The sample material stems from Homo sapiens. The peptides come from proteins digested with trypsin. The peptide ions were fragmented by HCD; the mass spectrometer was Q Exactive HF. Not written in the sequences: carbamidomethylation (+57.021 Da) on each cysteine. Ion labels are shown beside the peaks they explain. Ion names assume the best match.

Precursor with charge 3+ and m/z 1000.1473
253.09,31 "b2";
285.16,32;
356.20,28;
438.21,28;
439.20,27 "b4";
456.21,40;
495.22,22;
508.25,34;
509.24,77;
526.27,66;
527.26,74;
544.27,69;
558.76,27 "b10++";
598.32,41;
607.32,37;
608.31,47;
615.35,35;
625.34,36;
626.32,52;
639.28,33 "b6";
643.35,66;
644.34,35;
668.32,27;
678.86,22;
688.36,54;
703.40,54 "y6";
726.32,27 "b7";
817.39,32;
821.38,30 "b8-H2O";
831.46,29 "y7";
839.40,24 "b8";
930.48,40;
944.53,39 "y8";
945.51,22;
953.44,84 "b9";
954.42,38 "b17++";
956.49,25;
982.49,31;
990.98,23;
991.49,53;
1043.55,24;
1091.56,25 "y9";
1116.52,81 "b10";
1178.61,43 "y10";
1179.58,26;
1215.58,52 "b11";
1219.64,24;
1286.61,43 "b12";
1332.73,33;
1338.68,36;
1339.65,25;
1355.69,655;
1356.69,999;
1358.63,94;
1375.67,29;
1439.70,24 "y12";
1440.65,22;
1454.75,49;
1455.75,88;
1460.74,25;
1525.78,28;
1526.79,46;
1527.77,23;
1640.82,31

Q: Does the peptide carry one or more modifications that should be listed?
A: Yes (oxidation on M16 and oxidation on M18).

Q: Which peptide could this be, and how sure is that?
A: DHSVAESLNYVASWNM[Oxidation]SM[Oxidation]LQTQDLVK - 99%
Likely also present: STGLNAVPSQILEGQWAAR, charge 2, m/z 999.53; its peaks: b6 544.27, b7 643.35, y6 688.36, y8 930.48